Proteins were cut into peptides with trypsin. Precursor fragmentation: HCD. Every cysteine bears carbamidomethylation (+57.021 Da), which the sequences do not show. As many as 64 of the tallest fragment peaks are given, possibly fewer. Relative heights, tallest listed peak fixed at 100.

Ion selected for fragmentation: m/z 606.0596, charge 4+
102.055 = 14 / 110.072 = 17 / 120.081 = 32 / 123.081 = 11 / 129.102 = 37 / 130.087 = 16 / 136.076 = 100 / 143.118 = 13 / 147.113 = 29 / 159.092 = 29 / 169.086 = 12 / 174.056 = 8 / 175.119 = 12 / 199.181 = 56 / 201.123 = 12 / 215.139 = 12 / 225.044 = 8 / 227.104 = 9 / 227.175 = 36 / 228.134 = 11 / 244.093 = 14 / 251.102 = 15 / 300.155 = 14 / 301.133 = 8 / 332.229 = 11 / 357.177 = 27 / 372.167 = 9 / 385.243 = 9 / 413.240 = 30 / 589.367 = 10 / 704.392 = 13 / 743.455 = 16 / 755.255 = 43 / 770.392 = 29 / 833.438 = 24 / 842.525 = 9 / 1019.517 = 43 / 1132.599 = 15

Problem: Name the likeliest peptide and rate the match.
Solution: ILADLEDYLNELWEDKEGKK (almost certain)

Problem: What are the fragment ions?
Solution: 102.06: imm E; 129.10: y(1)-H2O; 130.09: y(1)-NH3; 136.08: imm Y; 147.11: y(1); 159.09: imm W; 199.18: a(2); 227.18: b(2); 228.13: LN internal; 244.09: NE internal; 300.16: LAD internal; 332.23: y(3); 357.18: LNE internal; 385.24: a(4); 413.24: b(4); 589.37: y(5); 704.39: y(6); 770.39: b(7); 833.44: y(7); 1019.52: y(8); 1132.60: y(9)